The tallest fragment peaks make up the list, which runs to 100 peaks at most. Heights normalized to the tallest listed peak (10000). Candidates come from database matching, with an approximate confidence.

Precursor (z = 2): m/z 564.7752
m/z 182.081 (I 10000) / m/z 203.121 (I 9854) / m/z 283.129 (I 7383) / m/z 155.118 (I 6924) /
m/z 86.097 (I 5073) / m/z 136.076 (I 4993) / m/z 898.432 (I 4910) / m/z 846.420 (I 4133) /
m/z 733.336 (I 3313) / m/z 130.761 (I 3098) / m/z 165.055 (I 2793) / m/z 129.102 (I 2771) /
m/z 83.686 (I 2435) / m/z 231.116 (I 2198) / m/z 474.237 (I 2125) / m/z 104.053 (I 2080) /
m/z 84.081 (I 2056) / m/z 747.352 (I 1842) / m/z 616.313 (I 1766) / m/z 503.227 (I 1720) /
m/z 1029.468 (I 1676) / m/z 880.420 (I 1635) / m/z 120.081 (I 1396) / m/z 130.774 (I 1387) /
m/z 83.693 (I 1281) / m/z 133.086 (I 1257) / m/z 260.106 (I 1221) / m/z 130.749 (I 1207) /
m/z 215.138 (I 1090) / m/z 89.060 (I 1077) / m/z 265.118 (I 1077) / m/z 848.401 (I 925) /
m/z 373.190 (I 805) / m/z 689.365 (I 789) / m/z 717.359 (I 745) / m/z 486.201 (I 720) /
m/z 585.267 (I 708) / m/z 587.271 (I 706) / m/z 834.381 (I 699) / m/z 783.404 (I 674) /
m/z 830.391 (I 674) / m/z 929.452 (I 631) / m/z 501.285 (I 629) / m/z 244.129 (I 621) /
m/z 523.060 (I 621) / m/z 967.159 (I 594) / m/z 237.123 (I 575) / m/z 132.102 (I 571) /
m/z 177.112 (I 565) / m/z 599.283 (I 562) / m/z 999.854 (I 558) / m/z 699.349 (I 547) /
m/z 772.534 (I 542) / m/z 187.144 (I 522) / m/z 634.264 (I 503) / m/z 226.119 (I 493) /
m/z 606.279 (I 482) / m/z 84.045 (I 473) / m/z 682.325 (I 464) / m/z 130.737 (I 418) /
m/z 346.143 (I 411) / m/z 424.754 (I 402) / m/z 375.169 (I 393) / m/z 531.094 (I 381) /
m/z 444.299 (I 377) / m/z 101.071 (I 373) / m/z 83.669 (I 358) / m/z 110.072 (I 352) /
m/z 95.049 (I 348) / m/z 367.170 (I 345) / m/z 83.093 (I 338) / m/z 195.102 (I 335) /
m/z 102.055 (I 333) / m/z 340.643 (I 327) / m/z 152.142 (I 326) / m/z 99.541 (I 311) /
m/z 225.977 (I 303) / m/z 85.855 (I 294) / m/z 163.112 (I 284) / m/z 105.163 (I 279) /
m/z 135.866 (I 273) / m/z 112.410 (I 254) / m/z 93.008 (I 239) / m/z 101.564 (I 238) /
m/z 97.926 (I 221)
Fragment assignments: 84.045 (imm(Q-NH3)) | 84.081 (imm(K-NH3)) | 86.097 (imm(L/I)) | 101.071 (imm(Q)) | 104.053 (imm(M)) | 136.076 (imm(Y)) | 182.081 (y1) | 187.144 (internal-LT-CO) | 203.121 (a2) | 215.138 (internal-LT) | 231.116 (b2) | 244.129 (internal-DK) | 260.106 (internal-MQ) | 265.118 (y2-H2O) | 283.129 (y2) | 346.143 (b3) | 367.170 (b6^2) | 373.190 (internal-MQL) | 375.169 (internal-MDK) | 474.237 (b4) | 501.285 (internal-KMQL) | 503.227 (internal-DKMQ) | 587.271 (b5-H2O) | 733.336 (b6) | 783.404 (y6) | 846.420 (b7) | 880.420 (y7-H2O) | 898.432 (y7) | 929.452 (b8-H2O) | 1029.468 (y8)
Suggested sequence: VMDKMQLTY (secure, 99%)
PTMs: none
Formula: C49H81N11O15S2
Theoretical neutral mass: 1127.5355 Da
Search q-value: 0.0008

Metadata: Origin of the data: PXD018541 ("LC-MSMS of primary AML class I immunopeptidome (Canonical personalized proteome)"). The sample derives from Homo sapiens. Peptides analyzed as is, no protease digest. Tandem mass spectra were obtained on Q Exactive HF.